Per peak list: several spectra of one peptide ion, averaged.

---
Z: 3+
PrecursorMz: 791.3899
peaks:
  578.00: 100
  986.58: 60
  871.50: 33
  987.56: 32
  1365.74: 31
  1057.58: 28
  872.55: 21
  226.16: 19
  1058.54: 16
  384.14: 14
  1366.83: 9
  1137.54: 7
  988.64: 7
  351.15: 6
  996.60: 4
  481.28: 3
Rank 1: MDASGYPQSAPLPAN[Deamidated]NVLQIER (35%); alternatively MDASGYPQSAPLPANN[Deamidated]VLQIER (25%)
The fragments leave the site open.
Marked peaks (top candidate):
578.00: y10^2
871.50: y7
872.55: y7+i
986.58: y8
987.56: y8+i
1057.58: y9
1058.54: y9+i
1137.54: y10-NH3

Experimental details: Sample origin: Escherichia coli. Fragmentation mode: HCD. Fragment masses are of low resolution, good to about 0.5 m/z.